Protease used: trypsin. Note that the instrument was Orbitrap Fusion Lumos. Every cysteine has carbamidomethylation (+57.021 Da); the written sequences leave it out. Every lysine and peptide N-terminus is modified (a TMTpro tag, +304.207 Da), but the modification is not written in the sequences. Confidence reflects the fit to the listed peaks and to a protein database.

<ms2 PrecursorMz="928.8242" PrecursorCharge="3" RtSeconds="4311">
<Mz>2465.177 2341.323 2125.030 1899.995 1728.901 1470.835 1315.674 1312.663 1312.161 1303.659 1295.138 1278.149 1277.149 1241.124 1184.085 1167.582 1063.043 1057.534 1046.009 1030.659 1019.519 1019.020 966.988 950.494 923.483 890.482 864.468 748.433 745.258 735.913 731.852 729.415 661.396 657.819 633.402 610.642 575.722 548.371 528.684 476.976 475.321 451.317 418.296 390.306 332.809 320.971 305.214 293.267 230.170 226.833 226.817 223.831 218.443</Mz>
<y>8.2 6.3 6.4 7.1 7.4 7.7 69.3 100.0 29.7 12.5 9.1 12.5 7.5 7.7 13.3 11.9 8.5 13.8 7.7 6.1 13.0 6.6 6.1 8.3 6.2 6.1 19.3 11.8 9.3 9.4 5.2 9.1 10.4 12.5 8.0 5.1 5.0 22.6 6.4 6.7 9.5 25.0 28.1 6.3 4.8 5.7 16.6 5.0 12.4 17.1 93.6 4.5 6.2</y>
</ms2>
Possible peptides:
1. LGWSHGDQEIFTREEMIK (prob. 0.90)
Mods: only the fixed ones; Calculated monoisotopic mass: 2783.4562 Da; Precursor mass error: -1.9 ppm; Backbone bonds with an ion: 8 of 17; Observed mass: 2783.451 Da; Residues the ladder does not order: G6-D7, Q8-E9, I10-I17
Marked peaks:
451.317,y1
1470.835,y9
735.913,y9^2+
864.468,y11^2+
1899.995,y13
950.494,y13^2+
1019.020,y14^2+
1184.085,y17^2+
418.296,b1
475.321,b2
661.396,b3
748.433,b4
1057.534,b7
657.819,b9^2+
1167.582,b17^2+
390.306,a1
633.402,a3
305.214,cleaved tag
1019.519,y14^2+ isotope